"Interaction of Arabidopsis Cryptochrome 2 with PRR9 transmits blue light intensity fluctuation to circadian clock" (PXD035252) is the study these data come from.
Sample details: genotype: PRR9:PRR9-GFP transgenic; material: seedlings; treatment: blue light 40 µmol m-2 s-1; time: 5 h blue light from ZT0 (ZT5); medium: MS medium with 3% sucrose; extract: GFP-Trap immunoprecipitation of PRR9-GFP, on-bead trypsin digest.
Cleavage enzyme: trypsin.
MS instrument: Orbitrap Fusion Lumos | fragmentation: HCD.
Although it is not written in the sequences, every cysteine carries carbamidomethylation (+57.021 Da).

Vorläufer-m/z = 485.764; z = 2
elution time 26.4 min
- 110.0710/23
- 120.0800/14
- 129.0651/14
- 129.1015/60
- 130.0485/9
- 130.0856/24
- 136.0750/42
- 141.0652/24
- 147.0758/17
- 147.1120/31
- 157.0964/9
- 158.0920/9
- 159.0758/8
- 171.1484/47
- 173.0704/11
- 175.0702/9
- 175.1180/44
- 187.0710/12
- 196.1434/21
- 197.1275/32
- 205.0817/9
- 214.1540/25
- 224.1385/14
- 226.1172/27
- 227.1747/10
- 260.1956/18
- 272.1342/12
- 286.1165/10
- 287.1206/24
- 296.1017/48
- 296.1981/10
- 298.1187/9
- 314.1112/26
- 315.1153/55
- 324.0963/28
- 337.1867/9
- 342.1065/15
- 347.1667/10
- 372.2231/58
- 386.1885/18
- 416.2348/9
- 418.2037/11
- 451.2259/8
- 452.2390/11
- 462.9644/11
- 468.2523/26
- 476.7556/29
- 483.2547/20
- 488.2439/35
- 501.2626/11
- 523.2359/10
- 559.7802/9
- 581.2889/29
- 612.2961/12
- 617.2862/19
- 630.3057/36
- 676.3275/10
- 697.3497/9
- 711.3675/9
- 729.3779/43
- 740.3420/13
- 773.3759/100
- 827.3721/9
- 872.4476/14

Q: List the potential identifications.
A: QLVEEPQK [high]

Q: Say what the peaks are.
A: y1-H2O (129.10); y1-NH3 (130.09); y1 (147.11); a2 (214.15); b2-H2O (224.14); y3 (372.22); parent-H2O++ (476.76); y4-H2O (483.25); y4 (501.26); b5-H2O (581.29); y5-H2O (612.30); y5 (630.31); y6-H2O (711.37); y6 (729.38)
Likely interfering peptide: VVGVEPSER [z=2] - y1 (175.12); y4 (488.24); y5 (617.29); y7 (773.38); y8 (872.45)